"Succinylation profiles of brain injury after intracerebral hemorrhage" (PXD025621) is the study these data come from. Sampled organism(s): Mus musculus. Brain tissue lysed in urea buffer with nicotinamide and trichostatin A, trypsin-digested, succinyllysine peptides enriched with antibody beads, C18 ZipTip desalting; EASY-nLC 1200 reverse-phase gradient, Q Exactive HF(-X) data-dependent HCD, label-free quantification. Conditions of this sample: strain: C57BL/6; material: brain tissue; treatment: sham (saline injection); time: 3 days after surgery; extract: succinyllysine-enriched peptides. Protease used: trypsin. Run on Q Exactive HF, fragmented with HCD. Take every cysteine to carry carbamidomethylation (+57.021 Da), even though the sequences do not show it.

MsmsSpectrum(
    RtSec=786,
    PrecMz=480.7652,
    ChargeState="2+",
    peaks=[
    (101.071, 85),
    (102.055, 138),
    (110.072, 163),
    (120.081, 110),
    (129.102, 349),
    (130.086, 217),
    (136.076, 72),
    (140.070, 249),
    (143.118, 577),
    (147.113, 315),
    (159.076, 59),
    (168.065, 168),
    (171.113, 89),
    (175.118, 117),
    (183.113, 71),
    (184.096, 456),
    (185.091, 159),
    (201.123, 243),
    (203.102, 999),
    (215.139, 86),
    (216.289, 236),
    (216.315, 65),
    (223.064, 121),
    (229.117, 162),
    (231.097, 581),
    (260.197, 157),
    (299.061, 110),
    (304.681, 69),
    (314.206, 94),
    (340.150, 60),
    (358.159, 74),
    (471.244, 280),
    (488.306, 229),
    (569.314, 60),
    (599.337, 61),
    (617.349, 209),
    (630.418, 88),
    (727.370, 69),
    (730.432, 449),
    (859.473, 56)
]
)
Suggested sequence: TELEK[Succinyl]LK
Probability: 50%
Alternative assignments: TEIEK[Succinyl]IK [50%]
These differ only by I and L, which have the same mass.
Observed mass: 959.516 Da
Labelled peaks under the best match: 102.055 (imm. E) | 129.102 (y1-H2O) | 130.086 (y1-NH3) | 147.113 (y1) | 203.102 (a2) | 231.097 (b2) | 260.197 (y2) | 340.150 (internal-EK[Succinyl]-H2O) | 358.159 (internal-EK[Succinyl]) | 471.244 (internal-LEK[Succinyl]) | 488.306 (y3) | 599.337 (y4-H2O) | 617.349 (y4) | 730.432 (y5) | 859.473 (y6)